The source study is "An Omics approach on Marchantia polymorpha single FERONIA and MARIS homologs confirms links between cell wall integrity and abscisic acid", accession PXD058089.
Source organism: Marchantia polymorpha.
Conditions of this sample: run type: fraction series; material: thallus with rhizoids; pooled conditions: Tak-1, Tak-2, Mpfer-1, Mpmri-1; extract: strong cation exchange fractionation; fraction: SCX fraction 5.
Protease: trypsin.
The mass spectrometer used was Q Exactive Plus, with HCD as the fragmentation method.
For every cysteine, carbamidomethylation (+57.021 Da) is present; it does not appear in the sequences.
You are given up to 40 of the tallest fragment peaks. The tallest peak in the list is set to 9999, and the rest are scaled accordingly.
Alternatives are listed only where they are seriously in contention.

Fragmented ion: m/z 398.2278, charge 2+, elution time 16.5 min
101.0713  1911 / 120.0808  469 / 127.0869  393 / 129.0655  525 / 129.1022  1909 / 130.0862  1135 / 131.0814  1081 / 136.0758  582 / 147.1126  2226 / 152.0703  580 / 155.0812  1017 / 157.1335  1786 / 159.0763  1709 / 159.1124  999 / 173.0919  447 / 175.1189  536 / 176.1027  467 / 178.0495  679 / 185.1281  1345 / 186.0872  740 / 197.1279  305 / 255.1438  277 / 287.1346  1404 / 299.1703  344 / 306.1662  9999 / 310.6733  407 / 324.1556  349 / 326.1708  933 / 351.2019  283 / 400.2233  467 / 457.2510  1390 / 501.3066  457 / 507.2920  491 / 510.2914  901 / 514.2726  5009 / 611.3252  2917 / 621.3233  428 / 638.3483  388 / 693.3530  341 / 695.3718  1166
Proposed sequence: LAPGGAGPR, probability 99%
Modified residues: none
Monoisotopic mass: 794.4399 Da
Mass error: +1.5 ppm
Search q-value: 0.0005
Taxon: Marchantia polymorpha
Neutral mass: 794.441 Da
Residues whose order the peaks leave open: L1-A2, G5-P8
Fragment annotation: 101.0713 = internal-GA-CO, 127.0869 = internal-PG-CO, 129.0655 = internal-GA, 155.0812 = internal-PG, 157.1335 = a2, 175.1189 = y1, 185.1281 = b2, 186.0872 = internal-GGA, 255.1438 = y2-NH3, 306.1662 = y7++, 457.2510 = y5, 514.2726 = y6, 611.3252 = y7